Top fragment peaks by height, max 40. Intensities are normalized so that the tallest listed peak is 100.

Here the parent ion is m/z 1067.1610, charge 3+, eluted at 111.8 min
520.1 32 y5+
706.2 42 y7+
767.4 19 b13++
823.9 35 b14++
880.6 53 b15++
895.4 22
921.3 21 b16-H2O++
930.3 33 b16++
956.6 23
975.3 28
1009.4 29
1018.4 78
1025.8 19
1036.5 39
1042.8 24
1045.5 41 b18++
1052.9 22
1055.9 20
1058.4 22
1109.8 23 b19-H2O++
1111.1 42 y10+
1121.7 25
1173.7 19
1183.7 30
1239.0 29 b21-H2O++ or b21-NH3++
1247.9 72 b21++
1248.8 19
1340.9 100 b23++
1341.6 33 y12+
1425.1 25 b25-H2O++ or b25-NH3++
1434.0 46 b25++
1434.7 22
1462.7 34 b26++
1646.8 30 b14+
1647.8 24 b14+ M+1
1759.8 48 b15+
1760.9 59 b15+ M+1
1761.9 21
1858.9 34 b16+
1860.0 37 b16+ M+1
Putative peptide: (+229.16)-AVNSLGEATC(+57.02)TAELIVETM(+15.99)EEGEGEGEE (confidence 60%); alternatively another sequence or form (confidence 40%)
Measured neutral mass: 3198.461 Da

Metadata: The analysed material came from Homo sapiens. Conditions of this sample: material: formalin-fixed paraffin-embedded tumour tissue; clinical group: soft tissue sarcoma; mixed: 10 sarcoma patient samples plus pooled reference; fraction: high-pH fraction 05. Digestion of the proteins employed trypsin. Acquisition details: instrument Orbitrap Fusion Lumos, fragmentation CID. Fragment tolerance: 0.5 m/z.